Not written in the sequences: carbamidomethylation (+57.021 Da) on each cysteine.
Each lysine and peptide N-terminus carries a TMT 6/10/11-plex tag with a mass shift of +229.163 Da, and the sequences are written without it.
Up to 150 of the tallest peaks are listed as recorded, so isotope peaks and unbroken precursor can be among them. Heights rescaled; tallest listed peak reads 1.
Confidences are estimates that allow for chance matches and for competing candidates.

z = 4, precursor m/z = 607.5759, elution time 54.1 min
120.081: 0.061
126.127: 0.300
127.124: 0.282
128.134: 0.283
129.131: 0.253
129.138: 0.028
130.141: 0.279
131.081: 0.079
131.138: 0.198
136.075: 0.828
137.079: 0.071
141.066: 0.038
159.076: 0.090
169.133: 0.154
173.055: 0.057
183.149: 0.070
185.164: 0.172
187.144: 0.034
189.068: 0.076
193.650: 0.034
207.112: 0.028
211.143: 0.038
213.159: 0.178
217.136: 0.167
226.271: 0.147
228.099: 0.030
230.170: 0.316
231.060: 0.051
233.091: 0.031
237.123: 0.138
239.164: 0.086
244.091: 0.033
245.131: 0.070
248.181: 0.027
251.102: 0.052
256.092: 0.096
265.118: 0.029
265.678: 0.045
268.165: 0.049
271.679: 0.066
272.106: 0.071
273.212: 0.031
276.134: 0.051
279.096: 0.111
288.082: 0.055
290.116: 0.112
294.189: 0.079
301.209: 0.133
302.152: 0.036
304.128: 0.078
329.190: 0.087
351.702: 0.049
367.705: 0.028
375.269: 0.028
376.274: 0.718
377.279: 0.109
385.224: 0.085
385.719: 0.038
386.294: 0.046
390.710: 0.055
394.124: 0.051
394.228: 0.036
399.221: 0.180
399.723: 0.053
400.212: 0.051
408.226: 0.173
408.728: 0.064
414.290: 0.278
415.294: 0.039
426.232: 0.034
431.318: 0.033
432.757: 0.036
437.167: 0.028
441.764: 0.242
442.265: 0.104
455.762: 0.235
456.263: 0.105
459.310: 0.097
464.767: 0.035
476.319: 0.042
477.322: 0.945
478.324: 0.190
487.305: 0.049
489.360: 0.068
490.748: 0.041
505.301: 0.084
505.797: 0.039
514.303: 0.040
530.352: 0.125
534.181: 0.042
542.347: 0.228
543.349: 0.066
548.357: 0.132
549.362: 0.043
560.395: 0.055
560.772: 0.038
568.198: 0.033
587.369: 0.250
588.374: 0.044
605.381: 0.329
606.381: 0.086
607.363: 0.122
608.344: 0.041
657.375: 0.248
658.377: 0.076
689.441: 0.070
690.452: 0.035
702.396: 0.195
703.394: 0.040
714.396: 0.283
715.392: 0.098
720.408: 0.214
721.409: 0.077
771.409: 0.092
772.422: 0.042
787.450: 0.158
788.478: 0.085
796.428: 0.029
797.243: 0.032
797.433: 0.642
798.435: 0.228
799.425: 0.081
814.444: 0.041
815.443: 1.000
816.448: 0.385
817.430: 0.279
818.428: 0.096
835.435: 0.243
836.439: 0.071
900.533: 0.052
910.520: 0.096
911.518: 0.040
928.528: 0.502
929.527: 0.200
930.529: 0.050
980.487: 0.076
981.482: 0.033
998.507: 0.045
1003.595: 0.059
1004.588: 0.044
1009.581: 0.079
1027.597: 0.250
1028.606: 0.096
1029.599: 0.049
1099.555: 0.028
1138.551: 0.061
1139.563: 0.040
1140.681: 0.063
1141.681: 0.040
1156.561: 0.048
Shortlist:
1. AIQDGTIVLMGTYDDGATK, 0.99
Mods: only the fixed ones
Formula: C100[13C]8H177N23[15N]2O35S
Calculated monoisotopic mass: 2426.2769 Da
Mass error: -1.0 ppm
Share of listed intensity explained: 78%
Bonds covered: 16 of 18
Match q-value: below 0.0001
Protein's organism: Homo sapiens
Residues whose order the peaks leave open: G11-Y13
Peaks accounted for: 815.44 -> b6; 477.32 -> y2; 136.08 -> Y immonium; 376.27 -> y1; 797.43 -> b6-H2O; 928.53 -> b7; 816.45 -> b6 iso1; 605.38 -> y4; 230.17 -> whole tag; 126.13 -> reporter ion; 714.40 -> b5; 128.13 -> reporter ion; 127.12 -> reporter ion; 130.14 -> reporter ion; 817.43 -> y6-H2O; 414.29 -> b2; 129.13 -> reporter ion; 1027.60 -> b8; 587.37 -> y4-H2O; 657.38 -> b4; 835.44 -> y6; 542.35 -> b3; 798.44 -> b6-H2O iso1; 720.41 -> y5; 929.53 -> b7 iso1; 131.14 -> reporter ion; 702.40 -> y5-H2O; 478.32 -> y2 iso1; 213.16 -> internal IV; 185.16 -> internal IV-CO; 217.14 -> internal LM-CO; 787.45 -> a6; 237.12 -> internal TY-CO; 301.21 -> b1; 548.36 -> y3; 530.35 -> y3-H2O; 290.12 -> internal MGT; 279.10 -> internal YD; 377.28 -> y1 iso1; 459.31 -> y2-H2O; 1028.61 -> b8 iso1; 818.43 -> y6-H2O iso1; 910.52 -> b7-H2O; 159.08 -> internal GT; 606.38 -> y4 iso1; 239.16 -> y2(2+); 131.08 -> internal GT-CO; 294.19 -> y4-H2O(2+); 1009.58 -> b8-H2O; 721.41 -> y5 iso1; 658.38 -> b4 iso1; 189.07 -> internal MG; 980.49 -> y7-H2O; 137.08 -> Y immonium iso1; 836.44 -> y6 iso1; 272.11 -> internal MGT-H2O; 245.13 -> internal LM; 543.35 -> b3 iso1; 1140.68 -> b9; 1138.55 -> y9-H2O; 173.06 -> internal DG; 288.08 -> internal DDG; 251.10 -> internal YD-CO; 900.53 -> a7; 231.06 -> internal DD; 394.12 -> internal YDD; 930.53 -> b7 iso2; 351.70 -> y5-H2O(2+); 1156.56 -> y9; 386.29 -> a2; 265.68 -> y3-H2O(2+); 588.37 -> y4-H2O iso1; 549.36 -> y3 iso1; 490.75 -> y7-H2O(2+); 911.52 -> b7-H2O iso1; 1141.68 -> b9 iso1; 1139.56 -> y9-H2O iso1; 703.39 -> y5-H2O iso1; 415.29 -> b2 iso1; 141.07 -> internal GT-H2O; 302.15 -> internal LMG; 244.09 -> internal QD; 273.21 -> a1; 265.12 -> internal TY; 437.17 -> internal GTYD; 129.14 -> reporter ion

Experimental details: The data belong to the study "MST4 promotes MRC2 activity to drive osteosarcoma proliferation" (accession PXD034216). Species sampled: Homo sapiens. Recorded for this sample: strain: SaOS-2; material: osteosarcoma cells; tmt mix: MST4 overexpression and empty vector control, three replicates each. The enzyme used for digestion was trypsin. Spectra from Orbitrap Fusion, fragmentation method HCD.